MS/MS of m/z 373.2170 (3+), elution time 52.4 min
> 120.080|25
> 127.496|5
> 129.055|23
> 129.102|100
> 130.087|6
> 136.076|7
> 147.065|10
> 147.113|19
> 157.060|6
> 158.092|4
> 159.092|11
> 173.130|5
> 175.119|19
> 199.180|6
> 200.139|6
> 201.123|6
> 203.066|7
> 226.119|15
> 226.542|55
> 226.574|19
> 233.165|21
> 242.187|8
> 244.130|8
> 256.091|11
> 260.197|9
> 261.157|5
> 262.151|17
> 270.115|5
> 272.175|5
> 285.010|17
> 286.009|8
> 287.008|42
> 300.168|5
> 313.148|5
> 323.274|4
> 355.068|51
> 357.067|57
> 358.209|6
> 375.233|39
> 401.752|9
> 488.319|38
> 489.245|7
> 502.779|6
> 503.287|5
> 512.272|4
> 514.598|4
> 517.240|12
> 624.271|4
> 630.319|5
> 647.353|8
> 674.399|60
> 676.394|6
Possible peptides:
1) LSDKWILSR [99%]
Modified residues: none
Calculated monoisotopic mass: 1116.6291 Da
Precursor error: +0.0 ppm
Share of listed intensity explained: 28%
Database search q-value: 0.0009
Protein match: Valine--tRNA ligase (valS, A0ABX5QU96)
Taxon: Fervidobacterium changbaicum
Observed mass: 1116.629 Da
Matched peaks: y1-NH3 (158.092), imm(W) (159.092), a2 (173.130), y1 (175.119), b2 (201.123), y2 (262.151), y3-NH3 (358.209), y3 (375.233), y6++ (401.752), y4 (488.319), y8++ (502.779), internal-SDKW (517.240), b5 (630.319), y5 (674.399)

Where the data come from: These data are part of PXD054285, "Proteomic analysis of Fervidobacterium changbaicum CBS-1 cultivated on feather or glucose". The sample derives from Fervidobacterium changbaicum. Sample conditions: strain: CBS-1; genome: CP026721. Enzymatic digestion was performed using trypsin. Measurements were performed with Orbitrap Exploris 480 as the instrument.